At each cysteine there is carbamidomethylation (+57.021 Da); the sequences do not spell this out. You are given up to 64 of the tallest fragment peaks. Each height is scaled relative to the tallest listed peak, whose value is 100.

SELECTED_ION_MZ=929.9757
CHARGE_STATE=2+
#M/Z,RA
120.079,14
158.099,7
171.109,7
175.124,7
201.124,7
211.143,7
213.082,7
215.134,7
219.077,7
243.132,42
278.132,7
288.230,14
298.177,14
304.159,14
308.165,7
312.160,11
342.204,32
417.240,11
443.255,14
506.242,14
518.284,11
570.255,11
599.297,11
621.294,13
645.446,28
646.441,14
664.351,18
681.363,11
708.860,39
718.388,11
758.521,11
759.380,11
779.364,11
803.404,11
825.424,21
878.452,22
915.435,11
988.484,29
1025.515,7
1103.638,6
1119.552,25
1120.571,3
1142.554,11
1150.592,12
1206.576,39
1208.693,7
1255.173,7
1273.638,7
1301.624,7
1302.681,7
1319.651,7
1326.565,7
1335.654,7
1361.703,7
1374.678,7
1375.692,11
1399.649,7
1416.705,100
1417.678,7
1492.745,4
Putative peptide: IEVTPLSMYNFFIER (confidence 0.99)
Molecular formula: C87H131N19O24S
Precursor error: +1.8 ppm
Explained intensity: 49%
Backbone bonds with an ion: 9 of 14
Fragment ions: 1416.71 y(11) | 243.13 b(2) | 708.86 y(11)^2 | 1206.58 y(9) | 342.20 b(3) | 988.48 y(7) | 825.42 y(6) | 298.18 int(VTP) | 120.08 Imm-F | 304.16 y(2) | 443.26 b(4) | 417.24 y(3) | 759.38 y(12)^2 | 1319.65 y(10) | 201.12 int(VT) | 211.14 int(PL) | 1301.62 y(10)-H2O | 1399.65 y(11)-NH3

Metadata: Species sampled: Sus scrofa domesticus. Sperm pellets extracted in urea/thiourea/CHAPS buffer, cleaned by 1D SDS-PAGE, in-gel trypsin digestion; nanoLC C18 180 min gradient on TripleTOF 5600, data-dependent acquisition for the spectral library and SWATH for quantification. The sample: material: spermatozoa. For digestion, trypsin was used. MS used: TripleTOF 5600.